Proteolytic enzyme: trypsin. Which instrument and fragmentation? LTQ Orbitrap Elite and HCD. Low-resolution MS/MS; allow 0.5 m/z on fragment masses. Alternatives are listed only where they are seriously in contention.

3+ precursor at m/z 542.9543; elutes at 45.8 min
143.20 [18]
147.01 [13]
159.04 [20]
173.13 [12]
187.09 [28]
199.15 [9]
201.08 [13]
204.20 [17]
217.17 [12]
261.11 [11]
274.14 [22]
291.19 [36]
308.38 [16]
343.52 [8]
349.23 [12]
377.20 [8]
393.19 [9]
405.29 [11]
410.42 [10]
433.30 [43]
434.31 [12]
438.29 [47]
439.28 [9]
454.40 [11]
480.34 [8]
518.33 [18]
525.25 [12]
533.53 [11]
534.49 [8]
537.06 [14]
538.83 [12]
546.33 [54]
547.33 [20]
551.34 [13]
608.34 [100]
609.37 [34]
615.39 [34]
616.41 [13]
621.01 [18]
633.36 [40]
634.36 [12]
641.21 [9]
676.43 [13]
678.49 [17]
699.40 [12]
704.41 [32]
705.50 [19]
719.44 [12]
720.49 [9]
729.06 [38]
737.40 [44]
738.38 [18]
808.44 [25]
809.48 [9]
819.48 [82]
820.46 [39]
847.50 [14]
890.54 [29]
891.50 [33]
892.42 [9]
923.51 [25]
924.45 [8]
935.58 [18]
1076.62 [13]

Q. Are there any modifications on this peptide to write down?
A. No modification to report.

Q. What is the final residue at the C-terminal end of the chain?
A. Lysine (K)

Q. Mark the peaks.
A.
147.01	y1+
204.20	y2+
291.19	y3+
438.29	y4+
551.34	y5+
608.34	y6+
737.40	y7+
808.44	y8+
923.51	y9+
433.30	b3+
217.17	b3++
546.33	b4+
633.36	b5+
704.41	b6+
819.48	b7+
410.42	b7++
890.54	b8+
1076.62	b10+
538.83	b10++
187.09	y2-NH3+
719.44	y7-H2O+
615.39	b5-H2O+
518.33	a4+
676.43	a6+
274.14	y3-NH3+ or b4++
537.06	precursor-H2O+++
434.31	b3+ isotope
439.28	y4+ isotope
547.33	b4+ isotope
609.37	y6+ isotope
634.36	b5+ isotope
738.38	y7+ isotope
809.48	y8+ isotope
820.46	b7+ isotope
924.45	y9+ isotope

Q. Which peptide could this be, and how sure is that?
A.
  RYIISADAEGLFSGK - 99%

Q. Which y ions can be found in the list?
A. y1, y2, y3, y4, y5, y6, y7, y8 and y9.

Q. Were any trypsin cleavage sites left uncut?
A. 1 left uncut: after R1.

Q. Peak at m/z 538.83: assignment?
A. At m/z 538.83 the ion is b10++, which denotes the first 10 residues (RYIISADAEG), charge 2+.